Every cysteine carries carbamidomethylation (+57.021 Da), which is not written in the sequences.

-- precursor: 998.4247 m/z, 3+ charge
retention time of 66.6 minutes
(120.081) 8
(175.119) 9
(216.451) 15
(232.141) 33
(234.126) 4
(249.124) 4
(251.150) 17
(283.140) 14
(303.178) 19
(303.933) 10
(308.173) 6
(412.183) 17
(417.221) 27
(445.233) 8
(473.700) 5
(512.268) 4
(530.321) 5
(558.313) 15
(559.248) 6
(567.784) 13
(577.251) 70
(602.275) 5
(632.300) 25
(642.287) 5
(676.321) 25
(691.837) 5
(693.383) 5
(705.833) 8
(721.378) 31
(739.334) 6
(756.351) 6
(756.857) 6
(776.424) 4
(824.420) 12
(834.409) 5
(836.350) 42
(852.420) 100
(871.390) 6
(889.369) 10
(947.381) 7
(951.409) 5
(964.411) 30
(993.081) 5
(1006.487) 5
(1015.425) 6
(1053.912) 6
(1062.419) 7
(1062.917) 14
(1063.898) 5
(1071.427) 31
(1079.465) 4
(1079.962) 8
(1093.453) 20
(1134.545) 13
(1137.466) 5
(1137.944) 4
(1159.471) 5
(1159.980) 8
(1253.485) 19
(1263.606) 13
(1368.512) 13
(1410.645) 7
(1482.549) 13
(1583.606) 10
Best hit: LHGHLYMPGQEFTNDCEQCVCNAGR (near certain, 99%)
Formula: C123H185N39O41S4 | Monoisotopic mass: 2992.2473 Da | Matched intensity: 88% | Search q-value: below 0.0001 | Protein match: Mucin-2 (Muc2, Q80Z19) | Residues: 353-377 | Measured neutral mass: 2992.252 Da | Order taken from the database: L1-H2, P8-G9
Annotated peaks:
852.420,b7
577.251,y5
836.350,y7
232.141,y2
1071.427,y18++
721.378,b6
964.411,y8
417.221,y4
676.321,y6
632.300,b11++
1093.453,y9
1253.485,y10
303.178,y3
251.150,b2
412.183,internal-PGQE
558.313,b5
1062.917,y18-NH3++
283.140,internal-PGQ
1482.549,y12
1368.512,y11
1134.545,b10
1263.606,b11
567.784,b10++
824.420,a7
1583.606,y13
175.119,y1
120.081,immonium F
705.833,b12++
1079.962,b18++ 13C
445.233,b4
1159.980,b19++ 13C
947.381,y8-NH3
1410.645,b12
1062.419,y18-H2O++
1015.425,b17++
559.248,internal-PGQEF
308.173,b3
756.857,b13++ 13C
756.351,b13++
693.383,a6
1159.471,b19++
530.321,a5
1006.487,b9
834.409,b7-H2O
249.124,internal-FT
1079.465,b18++

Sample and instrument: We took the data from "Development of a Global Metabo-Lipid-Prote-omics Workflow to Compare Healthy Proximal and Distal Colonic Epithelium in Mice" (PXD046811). The material is from Mus musculus. Sample details: genotype: wild type; health: healthy. The digest was prepared with trypsin. How were the spectra acquired? On Q Exactive HF-X, using HCD.